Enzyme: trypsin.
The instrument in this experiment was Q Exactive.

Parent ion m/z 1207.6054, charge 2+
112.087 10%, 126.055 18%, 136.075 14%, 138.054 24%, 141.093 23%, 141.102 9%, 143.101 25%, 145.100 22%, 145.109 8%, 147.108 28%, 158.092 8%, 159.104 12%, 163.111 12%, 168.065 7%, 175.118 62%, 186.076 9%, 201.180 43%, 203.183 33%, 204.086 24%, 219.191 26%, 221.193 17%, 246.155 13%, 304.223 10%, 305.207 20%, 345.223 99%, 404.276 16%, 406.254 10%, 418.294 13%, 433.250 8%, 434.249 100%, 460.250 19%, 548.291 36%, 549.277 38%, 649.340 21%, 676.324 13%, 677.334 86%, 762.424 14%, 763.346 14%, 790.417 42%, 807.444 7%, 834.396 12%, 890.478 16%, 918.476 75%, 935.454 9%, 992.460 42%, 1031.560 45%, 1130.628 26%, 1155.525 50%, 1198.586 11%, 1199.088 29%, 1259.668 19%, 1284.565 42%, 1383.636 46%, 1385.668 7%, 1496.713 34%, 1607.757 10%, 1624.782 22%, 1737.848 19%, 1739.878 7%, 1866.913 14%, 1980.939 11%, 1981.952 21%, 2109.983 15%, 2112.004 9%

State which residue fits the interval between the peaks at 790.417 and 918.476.
The distance between the peaks is 128.059, which fits the residue mass of glutamine (Q), 128.059.

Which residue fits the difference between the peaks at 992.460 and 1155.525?
The distance between the peaks is 163.065, which fits the residue mass of tyrosine (Y), 163.063.

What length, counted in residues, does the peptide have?
Peptide length = 19 residues.

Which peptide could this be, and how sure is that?
[+304.2054]-ENELQLVEYGTASSEDVAR (secure, 99%)

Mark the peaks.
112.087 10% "immonium R-NH3", 126.055 18% "unknown", 136.075 14% "immonium Y", 138.054 24% "unknown", 141.093 23% "unknown", 141.102 9% "unknown", 143.101 25% "unknown", 145.100 22% "unknown", 145.109 8% "unknown", 147.108 28% "unknown", 158.092 8% "y1-NH3", 159.104 12% "unknown", 163.111 12% "unknown", 168.065 7% "unknown", 175.118 62% "y1", 186.076 9% "unknown", 201.180 43% "unknown", 203.183 33% "unknown", 204.086 24% "unknown", 219.191 26% "unknown", 221.193 17% "unknown", 246.155 13% "y2", 304.223 10% "unknown", 305.207 20% "unknown", 345.223 99% "y3", 404.276 16% "unknown", 406.254 10% "a1", 418.294 13% "unknown", 433.250 8% "unknown", 434.249 100% "b1", 460.250 19% "y4", 548.291 36% "b2", 549.277 38% "unknown", 649.340 21% "a3", 676.324 13% "y6", 677.334 86% "b3", 762.424 14% "a4", 763.346 14% "y7", 790.417 42% "b4", 807.444 7% "unknown", 834.396 12% "y8", 890.478 16% "a5", 918.476 75% "b5", 935.454 9% "y9", 992.460 42% "y10", 1031.560 45% "b6", 1130.628 26% "b7", 1155.525 50% "y11", 1198.586 11% "parent-H2O^2", 1199.088 29% "parent-NH3^2", 1259.668 19% "b8", 1284.565 42% "y12", 1383.636 46% "y13", 1385.668 7% "unknown", 1496.713 34% "y14", 1607.757 10% "y15-NH3", 1624.782 22% "y15", 1737.848 19% "y16", 1739.878 7% "unknown", 1866.913 14% "y17", 1980.939 11% "y18", 1981.952 21% "y18 13C", 2109.983 15% "unknown", 2112.004 9% "unknown"